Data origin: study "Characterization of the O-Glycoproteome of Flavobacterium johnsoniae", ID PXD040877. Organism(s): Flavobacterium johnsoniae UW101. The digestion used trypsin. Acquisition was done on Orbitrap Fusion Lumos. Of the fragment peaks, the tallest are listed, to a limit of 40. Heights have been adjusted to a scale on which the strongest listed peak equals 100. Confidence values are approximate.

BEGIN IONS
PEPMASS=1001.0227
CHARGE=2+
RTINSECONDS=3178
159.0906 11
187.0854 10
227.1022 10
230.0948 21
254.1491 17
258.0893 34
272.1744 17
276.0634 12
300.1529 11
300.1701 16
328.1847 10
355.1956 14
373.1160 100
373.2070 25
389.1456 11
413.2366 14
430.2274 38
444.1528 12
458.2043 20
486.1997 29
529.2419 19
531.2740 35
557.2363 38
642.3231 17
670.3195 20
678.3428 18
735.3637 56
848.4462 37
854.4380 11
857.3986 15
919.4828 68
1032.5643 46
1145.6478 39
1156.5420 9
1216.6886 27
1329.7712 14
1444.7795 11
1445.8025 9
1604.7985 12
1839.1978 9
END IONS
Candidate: IWPC[Carbamidomethyl]DLALLALGFTGPEK (confident, 99%)
Molecular formula: C94H145N21O25S
Calculated mass: 2000.0441 Da
Precursor error: -6.6 ppm
Neutral mass: 2000.031 Da
Fragment annotation: 373.2070 is y3+ | 430.2274 is y4+ | 531.2740 is y5+ | 678.3428 is y6+ | 735.3637 is y7+ | 848.4462 is y8+ | 919.4828 is y9+ | 1032.5643 is y10+ | 1145.6478 is y11+ | 1216.6886 is y12+ | 1329.7712 is y13+ | 300.1701 is b2+ | 355.1956 is y3-H2O+ | 272.1744 is a2+ | 227.1022 is internal PE | 230.0948 is internal PC[Carbamidomethyl]-CO | 258.0893 is internal PC[Carbamidomethyl] | 276.0634 is internal C[Carbamidomethyl]D | 300.1529 is internal DLA | 373.1160 is internal PC[Carbamidomethyl]D | 389.1456 is internal C[Carbamidomethyl]DL | 413.2366 is internal DLAL | 486.1997 is internal PC[Carbamidomethyl]DL | 557.2363 is internal PC[Carbamidomethyl]DLA | 670.3195 is internal PC[Carbamidomethyl]DLAL | 159.0906 is immonium W